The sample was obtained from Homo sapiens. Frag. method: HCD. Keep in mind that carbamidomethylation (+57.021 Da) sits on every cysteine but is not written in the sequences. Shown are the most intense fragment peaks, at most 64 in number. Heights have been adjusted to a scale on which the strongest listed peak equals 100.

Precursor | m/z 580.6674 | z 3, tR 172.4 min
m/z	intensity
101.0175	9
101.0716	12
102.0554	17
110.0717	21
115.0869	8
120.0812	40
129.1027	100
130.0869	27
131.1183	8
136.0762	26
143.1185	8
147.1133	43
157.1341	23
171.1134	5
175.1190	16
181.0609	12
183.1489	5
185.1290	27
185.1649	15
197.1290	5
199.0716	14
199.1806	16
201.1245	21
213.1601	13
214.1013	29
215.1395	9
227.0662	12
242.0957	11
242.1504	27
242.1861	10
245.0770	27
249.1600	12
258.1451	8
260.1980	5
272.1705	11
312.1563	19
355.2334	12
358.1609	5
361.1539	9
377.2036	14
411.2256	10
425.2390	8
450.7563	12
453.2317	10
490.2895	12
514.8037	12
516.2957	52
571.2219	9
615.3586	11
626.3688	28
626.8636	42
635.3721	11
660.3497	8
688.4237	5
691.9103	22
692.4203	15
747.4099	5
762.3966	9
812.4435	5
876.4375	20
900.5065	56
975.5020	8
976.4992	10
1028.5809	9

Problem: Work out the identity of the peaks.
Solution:
129.1027 → y1-H2O
900.5065 → y8
147.1133 → y1
626.8636 → y11-NH3 2+
626.3688 → y11-H2O 2+
245.0770 → b2
130.0869 → y1-NH3
691.9103 → y12 2+
312.1563 → int PDV
102.0554 → a1
377.2036 → y3
227.0662 → b2-H2O
101.0716 → imm Q
514.8037 → y9 2+
355.2334 → int IIQ
450.7563 → y8 2+
490.2895 → y4
635.3721 → y11 2+
453.2317 → b4-H2O
411.2256 → int PDVV
258.1451 → y2-H2O
358.1609 → b3
688.4237 → y6

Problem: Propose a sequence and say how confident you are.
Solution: EDIIQLKPDVVITEK 0.99

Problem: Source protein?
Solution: T-complex protein 1 subunit gamma (CCT3, P49368), residues 280 to 294.